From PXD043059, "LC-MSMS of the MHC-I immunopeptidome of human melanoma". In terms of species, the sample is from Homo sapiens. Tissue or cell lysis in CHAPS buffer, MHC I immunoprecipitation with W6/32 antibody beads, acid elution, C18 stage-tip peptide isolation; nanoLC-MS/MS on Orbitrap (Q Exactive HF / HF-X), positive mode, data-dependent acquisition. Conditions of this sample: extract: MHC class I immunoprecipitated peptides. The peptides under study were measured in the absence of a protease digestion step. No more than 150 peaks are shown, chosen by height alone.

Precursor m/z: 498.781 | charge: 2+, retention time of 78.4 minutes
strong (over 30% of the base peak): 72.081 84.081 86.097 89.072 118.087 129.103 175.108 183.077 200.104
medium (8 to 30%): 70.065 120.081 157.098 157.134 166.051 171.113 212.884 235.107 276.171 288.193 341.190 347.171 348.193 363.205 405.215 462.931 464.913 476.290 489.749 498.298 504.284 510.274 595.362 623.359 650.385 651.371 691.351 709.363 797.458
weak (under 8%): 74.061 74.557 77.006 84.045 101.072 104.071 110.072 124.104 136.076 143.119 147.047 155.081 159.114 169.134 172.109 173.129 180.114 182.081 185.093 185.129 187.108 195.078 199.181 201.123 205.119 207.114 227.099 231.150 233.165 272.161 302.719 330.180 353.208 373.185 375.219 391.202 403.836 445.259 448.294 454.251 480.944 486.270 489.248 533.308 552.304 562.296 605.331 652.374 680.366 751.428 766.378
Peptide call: AQFKSFLGV
Probability: 0.99
Formula: C48H73N11O12
Calculated mass: 995.5440 Da
Matched intensity: 58%
Bonds covered: 6 of 8
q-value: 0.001
Ions assigned:
m/z 118.087: y1
m/z 175.108: y2
m/z 288.193: y3
m/z 650.385: y6
m/z 797.458: y7
m/z 200.104: b2
m/z 347.171: b3
m/z 562.296: b5
m/z 709.363: b6
m/z 157.098: y2-H2O
m/z 504.284: y5-H2O
m/z 454.251: y8-H2O 2+
m/z 183.077: b2-NH3
m/z 691.351: b6-H2O
m/z 172.109: a2
m/z 143.119: internal LG-CO
m/z 171.113: internal LG
m/z 207.114: internal SF-CO
m/z 235.107: internal SF
m/z 276.171: internal FK
m/z 330.180: internal SFL-H2O
m/z 348.193: internal SFL
m/z 363.205: internal FKS
m/z 405.215: internal SFLG
m/z 476.290: internal KSFL
m/z 510.274: internal FKSF
m/z 72.081: immonium V
m/z 84.045: immonium Q-NH3
m/z 84.081: immonium K-NH3
m/z 86.097: immonium L/I
m/z 101.072: immonium Q
m/z 120.081: immonium F